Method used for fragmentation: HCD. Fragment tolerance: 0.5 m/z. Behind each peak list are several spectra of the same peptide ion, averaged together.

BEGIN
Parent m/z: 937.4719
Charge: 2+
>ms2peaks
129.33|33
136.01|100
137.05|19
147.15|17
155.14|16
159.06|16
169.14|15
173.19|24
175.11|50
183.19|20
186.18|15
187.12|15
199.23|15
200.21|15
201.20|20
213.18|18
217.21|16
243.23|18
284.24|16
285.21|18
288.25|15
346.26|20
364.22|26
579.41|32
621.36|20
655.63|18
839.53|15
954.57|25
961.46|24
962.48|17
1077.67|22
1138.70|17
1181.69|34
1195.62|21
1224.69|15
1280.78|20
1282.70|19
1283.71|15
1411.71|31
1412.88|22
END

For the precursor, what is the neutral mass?
Evaluating 2 × (m/z − 1.00728) gives 1872.929 Da.

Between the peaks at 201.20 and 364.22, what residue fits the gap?
That is a gap of 163.02, so it matches tyrosine (Y) (residue mass 163.06).

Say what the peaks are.
175.11 -> y1 +R, 288.25 -> y2 +L, 839.53 -> y7, 954.57 -> y8 +D, 1181.69 -> y10 +NI, 1280.78 -> y11 +V, 1411.71 -> y12 +M, 201.20 -> b2 +SL, 364.22 -> b3 +Y, 183.19 -> b2-H2O, 346.26 -> b3-H2O, 173.19 -> a2, 136.01 -> imm(Y), 1412.88 -> y12 13C

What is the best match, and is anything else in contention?
SLYVMVNIDESTSFLR [confident]

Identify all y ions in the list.
y1, y2, y7, y8, y10, y11 and y12.

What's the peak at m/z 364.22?
Peak at m/z 364.22, assigned b3: the first 3 residues (SLY), charge 1+.

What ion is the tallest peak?
Assignment for m/z 136.01: imm(Y), i.e. the immonium ion of tyrosine.